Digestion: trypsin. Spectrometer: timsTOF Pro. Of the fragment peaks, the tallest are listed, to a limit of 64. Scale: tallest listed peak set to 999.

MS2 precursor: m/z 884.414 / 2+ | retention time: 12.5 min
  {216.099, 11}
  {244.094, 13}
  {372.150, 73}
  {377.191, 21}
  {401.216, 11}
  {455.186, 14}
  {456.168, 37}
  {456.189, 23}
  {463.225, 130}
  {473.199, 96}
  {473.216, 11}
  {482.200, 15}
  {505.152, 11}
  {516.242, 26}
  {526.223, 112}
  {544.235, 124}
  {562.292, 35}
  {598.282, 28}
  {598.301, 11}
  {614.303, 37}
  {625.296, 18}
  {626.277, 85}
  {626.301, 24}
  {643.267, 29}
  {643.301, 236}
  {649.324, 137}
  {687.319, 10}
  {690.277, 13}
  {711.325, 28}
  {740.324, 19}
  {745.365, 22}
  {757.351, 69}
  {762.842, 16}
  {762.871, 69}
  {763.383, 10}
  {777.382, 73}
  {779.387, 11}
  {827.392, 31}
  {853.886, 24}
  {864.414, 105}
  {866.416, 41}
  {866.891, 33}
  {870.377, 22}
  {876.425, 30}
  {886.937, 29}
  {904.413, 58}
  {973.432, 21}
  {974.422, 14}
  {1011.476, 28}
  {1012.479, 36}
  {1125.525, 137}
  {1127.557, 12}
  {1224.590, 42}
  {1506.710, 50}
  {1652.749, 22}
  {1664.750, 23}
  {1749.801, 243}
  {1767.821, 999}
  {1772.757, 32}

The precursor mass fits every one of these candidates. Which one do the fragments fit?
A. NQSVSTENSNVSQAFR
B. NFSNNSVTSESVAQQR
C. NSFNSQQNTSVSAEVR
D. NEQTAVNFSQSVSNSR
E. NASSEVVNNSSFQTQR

Select D (NEQTAVNFSQSVSNSR).

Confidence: 0.99
Assigned peaks:
1767.82	precursor
643.30	b6
1125.53	y10
649.32	y6
463.23	y4
544.24	b5
526.22	b5-H2O
864.41	y8
473.20	b4
626.28	b6-NH3
372.15	b3
777.38	y7
757.35	b7
762.87	y14++
904.41	b8
1224.59	y11
456.17	b4-NH3
562.29	y5
827.39	y15++
1011.48	y9
516.24	a5
973.43	b9-H2O
740.32	b7-NH3
625.30	b6-H2O
974.42	b9-NH3
455.19	b4-H2O
244.09	b2
216.10	a2